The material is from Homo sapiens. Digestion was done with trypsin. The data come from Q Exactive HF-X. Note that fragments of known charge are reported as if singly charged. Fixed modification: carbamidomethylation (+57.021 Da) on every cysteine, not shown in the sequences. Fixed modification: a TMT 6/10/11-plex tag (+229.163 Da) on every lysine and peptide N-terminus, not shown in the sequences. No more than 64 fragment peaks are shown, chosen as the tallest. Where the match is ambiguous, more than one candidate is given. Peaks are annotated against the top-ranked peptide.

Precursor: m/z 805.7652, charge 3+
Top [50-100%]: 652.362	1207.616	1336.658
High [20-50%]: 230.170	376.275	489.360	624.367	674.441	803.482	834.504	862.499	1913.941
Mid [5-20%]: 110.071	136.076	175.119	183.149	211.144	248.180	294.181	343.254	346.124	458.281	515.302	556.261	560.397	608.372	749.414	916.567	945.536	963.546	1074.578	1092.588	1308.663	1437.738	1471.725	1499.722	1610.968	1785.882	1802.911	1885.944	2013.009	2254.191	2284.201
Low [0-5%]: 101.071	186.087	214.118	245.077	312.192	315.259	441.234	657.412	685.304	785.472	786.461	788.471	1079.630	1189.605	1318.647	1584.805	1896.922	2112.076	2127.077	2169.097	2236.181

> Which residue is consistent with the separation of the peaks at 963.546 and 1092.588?
The observed gap, 129.042, agrees with the residue mass of glutamate (E), 129.043.

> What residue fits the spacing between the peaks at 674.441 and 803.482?
That is a gap of 129.041, so it matches glutamate (E) (residue mass 129.043).

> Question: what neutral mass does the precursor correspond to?
2414.274 Da, i.e. (m/z − 1.00728) × 3.

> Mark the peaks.
376.275 -> y1, 489.360 -> y2, 560.397 -> y3, 674.441 -> y4, 803.482 -> y5, 916.567 -> y6, 1079.630 -> y7, 343.254 -> b1, 458.281 -> b2, 515.302 -> b3, 652.362 -> b4, 749.414 -> b5, 862.499 -> b6, 963.546 -> b7, 1092.588 -> b8, 1207.616 -> b9, 1336.658 -> b10, 1499.722 -> b11, 657.412 -> y4-NH3, 785.472 -> y5-H2O, 786.461 -> y5-NH3, 945.536 -> b7-H2O, 1074.578 -> b8-H2O, 1189.605 -> b9-H2O, 1318.647 -> b10-H2O, 315.259 -> a1, 624.367 -> a4, 834.504 -> a6, 1308.663 -> a10, 1471.725 -> a11, 183.149 -> PI-CO internal, 186.087 -> NA internal, 211.144 -> PI internal, 245.077 -> ED internal, 294.181 -> PIT-H2O internal, 312.192 -> PIT internal, 346.124 -> TED internal, 441.234 -> PITE internal, 556.261 -> PITED internal, 685.304 -> PITEDE internal, 110.071 -> H immonium, 136.076 -> Y immonium, 230.170 -> cleaved tag

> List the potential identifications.
- LDGHPITEDEYLENALK - almost certain, 99%

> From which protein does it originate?
Guanylate-binding protein 7 (GBP7, Q8N8V2), residues 189 to 205.

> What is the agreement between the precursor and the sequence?
Theoretical m/z 805.7651; mass error +0.1 ppm.

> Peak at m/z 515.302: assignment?
The annotation at m/z 515.302 is b3, which stands for the first 3 residues (LDG), charge 1+.